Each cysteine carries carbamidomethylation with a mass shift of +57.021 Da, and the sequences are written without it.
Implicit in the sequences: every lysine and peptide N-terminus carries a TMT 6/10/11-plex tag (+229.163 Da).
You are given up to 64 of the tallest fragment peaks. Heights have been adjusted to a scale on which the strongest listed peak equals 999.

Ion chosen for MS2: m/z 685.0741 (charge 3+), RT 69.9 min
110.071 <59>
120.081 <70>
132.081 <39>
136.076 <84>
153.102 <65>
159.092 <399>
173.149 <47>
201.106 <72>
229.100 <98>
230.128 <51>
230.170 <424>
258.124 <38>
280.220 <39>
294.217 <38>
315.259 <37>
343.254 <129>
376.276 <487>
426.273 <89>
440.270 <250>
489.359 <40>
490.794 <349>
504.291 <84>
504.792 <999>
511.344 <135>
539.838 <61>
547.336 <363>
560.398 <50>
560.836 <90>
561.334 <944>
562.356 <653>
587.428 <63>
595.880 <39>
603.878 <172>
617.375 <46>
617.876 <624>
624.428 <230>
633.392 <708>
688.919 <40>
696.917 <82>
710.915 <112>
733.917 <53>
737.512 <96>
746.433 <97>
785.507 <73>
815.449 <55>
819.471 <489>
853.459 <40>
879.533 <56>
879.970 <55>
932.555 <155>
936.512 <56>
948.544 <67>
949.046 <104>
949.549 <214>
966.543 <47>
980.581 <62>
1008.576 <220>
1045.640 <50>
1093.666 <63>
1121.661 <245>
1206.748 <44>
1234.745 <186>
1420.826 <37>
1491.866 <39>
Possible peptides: {"KYEELLWAWK": "99%"}
Modified residues: only the fixed ones
Calculated mass: 2052.2017 Da
Mass error: -0.6 ppm
Intensity explained: 69%
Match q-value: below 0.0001
Precursor neutral mass: 2052.200 Da
Order not fixed by the main ion series: Y2-E3
Ions assigned: 136.076 (imm(Y)); 159.092 (imm(W)); 230.128 (internal WA-CO); 230.170 (intact tag); 258.124 (internal WA); 294.217 (b_1++); 376.276 (y_1+); 440.270 (b_3++); 504.792 (b_4++); 561.334 (b_5++); 562.356 (y_2+); 587.428 (b_1+); 617.876 (b_6++); 633.392 (y_3+); 710.915 (b_7++); 746.433 (b_8++); 819.471 (y_4+); 879.533 (b_3+); 932.555 (y_5+); 980.581 (a_4+); 1008.576 (b_4+); 1045.640 (y_6+); 1093.666 (a_5+); 1121.661 (b_5+); 1206.748 (a_6+); 1234.745 (b_6+); 1420.826 (b_7+); 1491.866 (b_8+)

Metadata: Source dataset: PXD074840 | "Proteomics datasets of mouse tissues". The biological source of the sample is Mus musculus. Sample conditions: strain: C57BL/6N; sex: male and female mixed in TMT set. enzyme=trypsin. Fragment spectra were generated by HCD and measured on Orbitrap Exploris 240.